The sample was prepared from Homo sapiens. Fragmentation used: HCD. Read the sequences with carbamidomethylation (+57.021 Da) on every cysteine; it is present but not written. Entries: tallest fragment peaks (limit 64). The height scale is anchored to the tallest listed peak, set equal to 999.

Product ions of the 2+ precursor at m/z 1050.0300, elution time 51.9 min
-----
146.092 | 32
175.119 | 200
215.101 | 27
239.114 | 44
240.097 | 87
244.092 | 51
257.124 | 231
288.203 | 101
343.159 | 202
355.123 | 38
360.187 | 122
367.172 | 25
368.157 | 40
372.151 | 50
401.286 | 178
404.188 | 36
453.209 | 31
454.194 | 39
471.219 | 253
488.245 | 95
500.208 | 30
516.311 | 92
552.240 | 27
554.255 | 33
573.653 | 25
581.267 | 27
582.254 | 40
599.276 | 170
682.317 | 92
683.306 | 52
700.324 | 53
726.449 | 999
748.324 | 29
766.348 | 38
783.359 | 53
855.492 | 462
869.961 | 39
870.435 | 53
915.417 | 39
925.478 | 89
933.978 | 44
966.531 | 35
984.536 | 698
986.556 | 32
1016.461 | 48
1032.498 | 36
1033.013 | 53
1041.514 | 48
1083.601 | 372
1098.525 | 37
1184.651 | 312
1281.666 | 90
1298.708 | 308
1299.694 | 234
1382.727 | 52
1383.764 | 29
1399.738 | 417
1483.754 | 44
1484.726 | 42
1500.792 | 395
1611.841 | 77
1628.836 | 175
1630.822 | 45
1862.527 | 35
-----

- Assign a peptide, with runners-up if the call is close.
  1) VDQQQTTNTVEEPLDLIR [0.99]

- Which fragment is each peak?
  726.449 = y6, 984.536 = y8, 855.492 = y7, 1399.738 = y12, 1500.792 = y13, 1083.601 = y9, 1184.651 = y10, 471.219 = b4, 257.124 = QQ internal, 343.159 = b3, 175.119 = y1, 401.286 = y3, 1628.836 = y14, 599.276 = b5, 288.203 = y2, 516.311 = y4, 682.317 = b6-H2O, 1281.666 = y11-NH3, 700.324 = b6, 870.435 = y15-NH3^2, 783.359 = b7-H2O, 244.092 = DQ internal, 372.151 = DQQ internal, 1041.514 = prec-NH3^2, 1016.461 = b9, 933.978 = y16-H2O^2, 1483.754 = y13-NH3, 582.254 = b5-NH3, 454.194 = b4-NH3, 915.417 = b8, 966.531 = y8-H2O, 453.209 = b4-H2O, 500.208 = DQQQ internal, 215.101 = b2, 581.267 = b5-H2O

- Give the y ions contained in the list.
  y1, y2, y3, y4, y6, y7, y8, y9, y10, y12, y13 and y14.

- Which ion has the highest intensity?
  It is y6 at m/z 726.449: the last 6 residues (PLDLIR), charge 1+.

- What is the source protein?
  U6 snRNA-associated Sm-like protein LSm3 (LSM3, P62310), residues 5 to 22.